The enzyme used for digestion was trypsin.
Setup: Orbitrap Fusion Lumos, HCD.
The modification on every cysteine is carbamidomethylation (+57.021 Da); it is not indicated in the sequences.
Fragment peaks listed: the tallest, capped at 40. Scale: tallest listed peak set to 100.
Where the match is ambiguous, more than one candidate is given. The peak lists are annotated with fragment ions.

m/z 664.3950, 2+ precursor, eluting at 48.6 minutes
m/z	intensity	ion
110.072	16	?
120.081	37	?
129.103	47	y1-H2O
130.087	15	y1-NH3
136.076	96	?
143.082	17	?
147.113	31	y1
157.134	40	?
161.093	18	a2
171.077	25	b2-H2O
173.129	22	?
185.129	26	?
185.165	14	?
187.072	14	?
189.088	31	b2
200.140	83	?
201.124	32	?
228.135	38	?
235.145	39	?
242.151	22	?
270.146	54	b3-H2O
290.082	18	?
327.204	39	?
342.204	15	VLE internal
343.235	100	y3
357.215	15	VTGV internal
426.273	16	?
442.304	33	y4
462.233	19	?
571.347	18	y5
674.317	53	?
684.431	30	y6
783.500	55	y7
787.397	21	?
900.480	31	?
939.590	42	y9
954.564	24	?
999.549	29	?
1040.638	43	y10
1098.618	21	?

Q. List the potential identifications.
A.
* STVTGVVLEVPVK: 0.99
Probable second peptide in the scan: NIVVLLPDTGER, 2+, precursor 663.37. Ions: b2 228.135, b3 327.204, b4 426.273, y4 462.233, y6 674.317, y7 787.397, y8 900.480, y9 999.549, y10 1098.618